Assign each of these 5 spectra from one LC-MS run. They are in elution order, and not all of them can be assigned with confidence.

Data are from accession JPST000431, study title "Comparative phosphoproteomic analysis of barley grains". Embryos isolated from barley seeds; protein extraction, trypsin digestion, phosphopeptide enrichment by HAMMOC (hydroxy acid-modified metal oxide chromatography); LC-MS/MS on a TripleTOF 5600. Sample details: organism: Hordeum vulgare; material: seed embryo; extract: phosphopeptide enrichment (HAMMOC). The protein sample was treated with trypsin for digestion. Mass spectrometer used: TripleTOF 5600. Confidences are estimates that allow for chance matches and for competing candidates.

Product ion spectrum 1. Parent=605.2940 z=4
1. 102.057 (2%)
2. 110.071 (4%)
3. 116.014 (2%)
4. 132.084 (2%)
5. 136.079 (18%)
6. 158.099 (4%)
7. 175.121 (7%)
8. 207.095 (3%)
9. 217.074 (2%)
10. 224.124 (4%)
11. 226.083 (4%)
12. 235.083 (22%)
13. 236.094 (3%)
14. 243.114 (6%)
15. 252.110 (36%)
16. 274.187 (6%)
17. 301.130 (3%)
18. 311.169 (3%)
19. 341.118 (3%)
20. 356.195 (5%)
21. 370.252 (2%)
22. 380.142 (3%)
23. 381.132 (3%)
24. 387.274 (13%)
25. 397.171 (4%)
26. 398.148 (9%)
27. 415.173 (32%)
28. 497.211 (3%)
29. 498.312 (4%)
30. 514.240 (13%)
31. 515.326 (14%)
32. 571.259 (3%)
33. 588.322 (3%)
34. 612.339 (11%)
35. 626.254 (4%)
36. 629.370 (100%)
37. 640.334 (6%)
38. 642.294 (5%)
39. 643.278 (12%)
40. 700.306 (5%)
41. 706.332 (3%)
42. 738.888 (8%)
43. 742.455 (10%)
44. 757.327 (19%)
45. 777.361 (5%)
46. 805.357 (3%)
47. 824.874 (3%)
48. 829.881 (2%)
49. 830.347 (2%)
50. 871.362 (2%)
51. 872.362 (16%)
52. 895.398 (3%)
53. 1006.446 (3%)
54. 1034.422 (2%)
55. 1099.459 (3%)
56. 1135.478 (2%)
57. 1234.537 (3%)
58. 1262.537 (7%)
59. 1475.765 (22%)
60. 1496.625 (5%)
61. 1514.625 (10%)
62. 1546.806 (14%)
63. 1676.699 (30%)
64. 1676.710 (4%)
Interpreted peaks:
175.121 y1
274.187 y2
387.274 y3
515.326 y4
629.370 y5
742.455 y6
1475.765 y12
1546.806 y13
252.110 b2
415.173 b3
514.240 b4
643.278 b5
700.306 b6
757.327 b7
872.362 b8
1676.710 b15
895.398 b16^2+
498.312 y4-NH3
612.339 y5-NH3
235.083 b2-NH3
398.148 b3-NH3
497.211 b4-NH3
626.254 b5-NH3
1496.625 b14-NH3
830.347 b15-NH3^2+
301.130 HY internal
356.195 INQ internal
110.071 immonium H
Peptide call: NHYVEGGDAGNRENYINQLVR - 0.99
Mass error: -0.1 ppm
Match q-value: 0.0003
Order not fixed by the main ion series: N1-H2, G10-Y15

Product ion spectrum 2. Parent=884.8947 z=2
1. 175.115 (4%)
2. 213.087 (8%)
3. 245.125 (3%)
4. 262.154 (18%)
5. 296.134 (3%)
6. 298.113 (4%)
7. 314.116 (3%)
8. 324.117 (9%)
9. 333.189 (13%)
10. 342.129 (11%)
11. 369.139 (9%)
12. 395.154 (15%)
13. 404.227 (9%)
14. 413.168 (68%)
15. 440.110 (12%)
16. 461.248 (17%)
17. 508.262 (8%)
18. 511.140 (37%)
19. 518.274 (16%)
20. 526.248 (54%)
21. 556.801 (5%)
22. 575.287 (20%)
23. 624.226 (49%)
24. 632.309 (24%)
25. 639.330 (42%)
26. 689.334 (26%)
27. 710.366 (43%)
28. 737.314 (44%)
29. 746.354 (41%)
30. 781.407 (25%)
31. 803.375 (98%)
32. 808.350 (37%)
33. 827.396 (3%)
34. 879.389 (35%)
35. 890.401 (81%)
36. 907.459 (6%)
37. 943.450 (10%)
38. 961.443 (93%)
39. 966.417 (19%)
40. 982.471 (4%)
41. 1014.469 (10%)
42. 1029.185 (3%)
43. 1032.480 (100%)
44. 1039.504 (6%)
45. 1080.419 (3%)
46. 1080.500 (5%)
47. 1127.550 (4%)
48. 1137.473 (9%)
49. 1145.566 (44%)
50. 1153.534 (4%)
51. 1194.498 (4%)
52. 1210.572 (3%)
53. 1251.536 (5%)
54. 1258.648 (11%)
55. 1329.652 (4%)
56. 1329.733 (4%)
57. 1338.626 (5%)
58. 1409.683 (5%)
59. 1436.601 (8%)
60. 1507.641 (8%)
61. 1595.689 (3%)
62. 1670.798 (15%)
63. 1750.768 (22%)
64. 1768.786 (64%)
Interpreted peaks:
262.154 y2
333.189 y3
404.227 y4
461.248 y5
518.274 y6
575.287 y7
632.309 y8
689.334 y9
746.354 y10
803.375 y11
890.401 y12
961.443 y13
1032.480 y14
1145.566 y15
1258.648 y16
440.110 b3
511.140 b4
624.226 b5
737.314 b6
808.350 b7
879.389 b8
966.417 b9
1137.473 b12
1194.498 b13
1251.536 b14
1436.601 b17
1507.641 b18
245.125 y2-NH3
1014.469 y14-H2O
1127.550 y15-H2O
213.087 b2-H3PO4
342.129 b3-H3PO4
413.168 b4-H3PO4
526.248 b5-H3PO4
639.330 b6-H3PO4
710.366 b7-H3PO4
781.407 b8-H3PO4
982.471 b11-H3PO4
1039.504 b12-H3PO4
1153.534 b14-H3PO4
1210.572 b15-H3PO4
1338.626 b17-H3PO4
1409.683 b18-H3PO4
1768.786 precursor
Peptide call: [+42.0106]-S[+79.9663]TEALLAASGGGGGGGAASR - 0.55; alternatively [+42.0106]-ST[+79.9663]EALLAASGGGGGGGAASR - 0.45
Same sequence; the site is what is uncertain.

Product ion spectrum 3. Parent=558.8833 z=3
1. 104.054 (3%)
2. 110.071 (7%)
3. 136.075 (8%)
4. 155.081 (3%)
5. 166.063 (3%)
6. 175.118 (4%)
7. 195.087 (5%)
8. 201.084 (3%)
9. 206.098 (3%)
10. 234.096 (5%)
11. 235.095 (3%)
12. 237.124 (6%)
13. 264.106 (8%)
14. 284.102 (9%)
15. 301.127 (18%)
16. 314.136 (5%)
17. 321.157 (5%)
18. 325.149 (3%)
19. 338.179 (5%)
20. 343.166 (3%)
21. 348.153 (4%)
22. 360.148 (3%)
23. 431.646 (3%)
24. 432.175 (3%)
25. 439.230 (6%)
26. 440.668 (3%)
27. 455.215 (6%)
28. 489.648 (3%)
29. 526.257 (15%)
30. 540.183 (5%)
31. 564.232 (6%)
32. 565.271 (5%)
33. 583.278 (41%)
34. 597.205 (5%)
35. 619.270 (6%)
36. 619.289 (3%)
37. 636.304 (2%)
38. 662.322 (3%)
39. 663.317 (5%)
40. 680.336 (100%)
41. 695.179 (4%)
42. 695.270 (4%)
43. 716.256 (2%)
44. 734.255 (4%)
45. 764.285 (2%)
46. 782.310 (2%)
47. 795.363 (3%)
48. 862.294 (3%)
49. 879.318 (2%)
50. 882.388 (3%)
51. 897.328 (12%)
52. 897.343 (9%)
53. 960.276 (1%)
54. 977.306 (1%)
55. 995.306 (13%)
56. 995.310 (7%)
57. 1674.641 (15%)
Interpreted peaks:
175.118 y1
338.179 y2
439.230 y3
526.257 y4
583.278 y5
680.336 y6
795.363 y7
882.388 y8
301.127 b2
995.310 b8
321.157 y2-NH3
565.271 y5-H2O
662.322 y6-H2O
663.317 y6-NH3
564.232 b5-H3PO4
695.270 b6-H3PO4
782.310 b7-H3PO4
431.646 b7-H2O^2+
897.328 b8-H3PO4
977.306 b8-H2O
155.081 PG internal
195.087 HG internal
104.054 immonium M
110.071 immonium H
136.075 immonium Y
Peptide call: YHGHS[+79.9663]MSDPGSTYR - 0.98
Mass error: -0.8 ppm
Order not fixed by the main ion series: Y1-H2, G3-M6

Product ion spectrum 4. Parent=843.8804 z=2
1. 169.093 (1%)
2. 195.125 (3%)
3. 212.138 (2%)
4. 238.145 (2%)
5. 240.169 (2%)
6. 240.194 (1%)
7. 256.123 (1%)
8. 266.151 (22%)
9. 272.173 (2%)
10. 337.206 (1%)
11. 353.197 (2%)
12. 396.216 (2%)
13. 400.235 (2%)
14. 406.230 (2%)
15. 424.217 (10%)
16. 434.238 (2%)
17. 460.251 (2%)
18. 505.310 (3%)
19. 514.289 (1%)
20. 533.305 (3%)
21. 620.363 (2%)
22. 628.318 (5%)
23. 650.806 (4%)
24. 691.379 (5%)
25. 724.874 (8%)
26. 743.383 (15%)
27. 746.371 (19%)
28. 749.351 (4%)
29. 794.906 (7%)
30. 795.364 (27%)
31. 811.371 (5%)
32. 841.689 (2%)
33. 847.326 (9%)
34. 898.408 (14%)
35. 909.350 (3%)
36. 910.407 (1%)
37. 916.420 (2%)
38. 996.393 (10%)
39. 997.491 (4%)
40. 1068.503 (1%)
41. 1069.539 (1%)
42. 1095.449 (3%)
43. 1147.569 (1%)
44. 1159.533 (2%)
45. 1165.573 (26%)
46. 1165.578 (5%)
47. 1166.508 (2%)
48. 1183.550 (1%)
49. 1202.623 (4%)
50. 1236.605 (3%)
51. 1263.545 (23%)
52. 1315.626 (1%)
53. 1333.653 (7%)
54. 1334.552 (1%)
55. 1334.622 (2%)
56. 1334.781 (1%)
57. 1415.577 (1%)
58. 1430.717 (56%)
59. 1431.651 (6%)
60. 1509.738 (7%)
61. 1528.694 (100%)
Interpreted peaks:
272.173 y2
400.235 y4
628.318 y8
909.350 y11
996.393 y12
1095.449 y13
1166.508 y14
1263.545 y15
1431.651 y17
1528.694 y18
424.217 b5
691.379 b8
1415.577 b18
811.371 y11-H3PO4
898.408 y12-H3PO4
997.491 y13-H3PO4
1068.503 y14-H3PO4
1165.573 y15-H3PO4
1236.605 y16-H3PO4
1333.653 y17-H3PO4
1430.717 y18-H3PO4
794.906 precursor-H3PO4^2+
266.151 APP internal
434.238 PPAPA internal
Peptide call: SAPPAPAVSGGS[+79.9663]GGGGGAPR - 0.95
Mass error: -3.6 ppm
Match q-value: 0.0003
Order not fixed by the main ion series: S1-A2, P4-A5, G10-S12, G17-A18, P19-R20

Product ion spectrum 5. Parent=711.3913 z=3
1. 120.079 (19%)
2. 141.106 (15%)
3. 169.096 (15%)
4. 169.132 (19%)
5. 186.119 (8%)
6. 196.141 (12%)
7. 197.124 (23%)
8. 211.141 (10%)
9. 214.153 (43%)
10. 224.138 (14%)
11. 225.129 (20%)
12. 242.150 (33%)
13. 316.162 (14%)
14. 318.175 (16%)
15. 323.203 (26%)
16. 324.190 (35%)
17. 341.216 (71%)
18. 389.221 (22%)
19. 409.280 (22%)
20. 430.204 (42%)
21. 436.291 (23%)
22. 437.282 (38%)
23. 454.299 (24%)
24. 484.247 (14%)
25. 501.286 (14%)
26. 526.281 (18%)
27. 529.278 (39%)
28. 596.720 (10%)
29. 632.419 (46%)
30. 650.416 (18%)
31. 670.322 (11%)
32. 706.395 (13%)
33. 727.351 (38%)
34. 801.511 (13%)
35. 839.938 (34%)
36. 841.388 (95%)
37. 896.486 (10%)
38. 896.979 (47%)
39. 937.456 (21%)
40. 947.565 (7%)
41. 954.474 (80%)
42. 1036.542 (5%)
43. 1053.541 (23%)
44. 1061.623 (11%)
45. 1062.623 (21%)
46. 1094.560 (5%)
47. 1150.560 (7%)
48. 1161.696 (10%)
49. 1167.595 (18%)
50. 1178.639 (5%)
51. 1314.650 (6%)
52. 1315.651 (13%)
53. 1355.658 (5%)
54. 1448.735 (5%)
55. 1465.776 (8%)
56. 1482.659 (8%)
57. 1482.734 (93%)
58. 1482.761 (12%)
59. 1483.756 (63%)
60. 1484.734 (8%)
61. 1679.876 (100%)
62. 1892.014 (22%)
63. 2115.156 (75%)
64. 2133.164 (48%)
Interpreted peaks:
318.175 y3
389.221 y4
526.281 y5
670.322 y7
727.351 y8
841.388 y9
954.474 y10
1053.541 y11
1167.595 y12
1314.650 y13
1482.734 y15
839.938 y17^2+
896.486 y18^2+
242.150 b2
341.216 b3
454.299 b4
650.416 b6
937.456 y10-NH3
1150.560 y12-NH3
224.138 b2-H2O
323.203 b3-H2O
324.190 b3-NH3
436.291 b4-H2O
437.282 b4-NH3
632.419 b6-H2O
947.565 b9-H2O
1061.623 b10-H2O
214.153 a2
169.096 PA internal
316.162 PAF internal
409.280 VLPV internal
529.278 PAFNV internal
120.079 immonium F
Peptide call: QLVLPVPAFNVINGGSHAGNK - 0.99
Mass error: -0.8 ppm
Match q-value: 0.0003
Order not fixed by the main ion series: Q1-L2, P5-V6, P7-A8, G15-S16, G19-K21